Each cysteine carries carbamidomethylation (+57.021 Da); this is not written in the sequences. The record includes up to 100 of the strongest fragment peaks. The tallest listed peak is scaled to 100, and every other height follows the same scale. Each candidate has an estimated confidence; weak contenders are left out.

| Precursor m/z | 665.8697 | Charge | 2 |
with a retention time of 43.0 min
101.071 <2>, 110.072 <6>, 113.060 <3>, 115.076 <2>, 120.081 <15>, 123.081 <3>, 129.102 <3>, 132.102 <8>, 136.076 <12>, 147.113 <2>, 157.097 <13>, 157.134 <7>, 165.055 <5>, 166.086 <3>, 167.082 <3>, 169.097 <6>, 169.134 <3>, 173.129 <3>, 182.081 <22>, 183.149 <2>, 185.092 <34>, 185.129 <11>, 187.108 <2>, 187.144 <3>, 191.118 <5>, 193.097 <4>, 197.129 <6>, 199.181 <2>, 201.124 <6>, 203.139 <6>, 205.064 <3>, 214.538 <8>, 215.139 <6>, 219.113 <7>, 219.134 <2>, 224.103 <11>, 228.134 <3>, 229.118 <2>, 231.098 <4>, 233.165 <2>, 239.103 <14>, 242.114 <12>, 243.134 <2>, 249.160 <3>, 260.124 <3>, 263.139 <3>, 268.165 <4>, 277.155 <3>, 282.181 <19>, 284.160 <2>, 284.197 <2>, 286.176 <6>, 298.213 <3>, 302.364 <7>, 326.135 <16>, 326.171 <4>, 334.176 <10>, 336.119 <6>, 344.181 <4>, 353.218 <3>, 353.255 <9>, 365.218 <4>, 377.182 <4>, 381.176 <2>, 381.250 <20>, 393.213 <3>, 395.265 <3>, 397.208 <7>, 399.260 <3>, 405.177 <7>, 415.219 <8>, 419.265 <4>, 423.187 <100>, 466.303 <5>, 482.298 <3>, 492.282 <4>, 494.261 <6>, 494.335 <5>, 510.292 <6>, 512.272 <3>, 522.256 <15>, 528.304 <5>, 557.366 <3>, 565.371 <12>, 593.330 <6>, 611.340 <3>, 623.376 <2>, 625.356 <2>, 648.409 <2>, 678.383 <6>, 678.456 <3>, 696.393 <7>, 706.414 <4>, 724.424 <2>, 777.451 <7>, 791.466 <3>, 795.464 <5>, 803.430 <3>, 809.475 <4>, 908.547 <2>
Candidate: LALTEPALVPSGY
How sure: toss-up, 50%
Runners-up: LAITEPALVPSGY (toss-up, 50%)
Fragment annotation, assuming the first: y1+ (182.081); y2+ (239.103); y3+ (326.135); y4+ (423.187); y5+ (522.256); y8+ (803.430); b2+ (185.129); b3+ (298.213); b4+ (399.260); b5+ (528.304); b6+ (625.356); b7+ (696.393); b8+ (809.475); b9+ (908.547); y4-H2O+ (405.177); b4-H2O+ (381.250); b5-H2O+ (510.292); b7-H2O+ (678.383); b8-H2O+ (791.466); a2+ (157.134); internal-PSG-H2O (224.103); internal-PSG (242.114); internal-ALT-H2O (268.165); internal-PAL (282.181); internal-VPS (284.160); internal-ALV (284.197); internal-ALT (286.176); internal-LTE-H2O (326.171); internal-LTE (344.181); internal-ALTE (415.219); immonium Y (136.076)

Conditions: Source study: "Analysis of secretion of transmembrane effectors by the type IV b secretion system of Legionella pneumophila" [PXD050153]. This sample is of Legionella pneumophila origin. The enzyme used for digestion was trypsin. Spectra were acquired by HCD fragmentation; the instrument was Q Exactive.